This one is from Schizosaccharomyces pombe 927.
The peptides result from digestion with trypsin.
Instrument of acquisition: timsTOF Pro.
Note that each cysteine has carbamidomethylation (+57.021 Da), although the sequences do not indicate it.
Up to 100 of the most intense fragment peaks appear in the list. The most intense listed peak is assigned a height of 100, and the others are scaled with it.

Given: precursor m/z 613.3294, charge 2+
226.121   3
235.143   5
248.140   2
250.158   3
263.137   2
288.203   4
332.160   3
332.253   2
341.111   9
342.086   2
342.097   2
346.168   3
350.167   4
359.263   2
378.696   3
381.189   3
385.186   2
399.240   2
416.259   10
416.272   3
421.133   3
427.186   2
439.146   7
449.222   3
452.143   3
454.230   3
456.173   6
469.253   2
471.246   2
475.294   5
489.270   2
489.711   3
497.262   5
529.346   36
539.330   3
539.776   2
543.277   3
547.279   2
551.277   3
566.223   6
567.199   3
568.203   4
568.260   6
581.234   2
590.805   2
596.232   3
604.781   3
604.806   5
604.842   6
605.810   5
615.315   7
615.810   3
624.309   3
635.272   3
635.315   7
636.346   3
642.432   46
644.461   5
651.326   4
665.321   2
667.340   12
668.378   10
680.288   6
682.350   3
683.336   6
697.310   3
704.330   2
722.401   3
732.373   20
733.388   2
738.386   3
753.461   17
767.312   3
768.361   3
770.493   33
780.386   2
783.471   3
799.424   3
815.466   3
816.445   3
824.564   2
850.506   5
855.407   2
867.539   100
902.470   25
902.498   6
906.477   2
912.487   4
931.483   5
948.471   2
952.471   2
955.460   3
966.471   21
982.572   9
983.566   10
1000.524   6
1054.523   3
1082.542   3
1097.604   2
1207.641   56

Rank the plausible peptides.
QDDPQLLQLR
Probability correct: 0.99

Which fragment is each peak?
ion	m/z
y2	288.203
b3-H2O	341.111
b3-NH3	342.097
y3-NH3	399.240
y3	416.259
b4-NH3	439.146
internal DPQL	454.230
b4	456.173
y4	529.346
b5-H2O	566.223
b5-NH3	567.199
precursor-NH3²⁺	604.806
y5	642.432
b6-NH3	680.288
b6	697.310
y6-NH3	753.461
y6	770.493
y7-NH3	850.506
y7	867.539
y8	982.572
y9	1097.604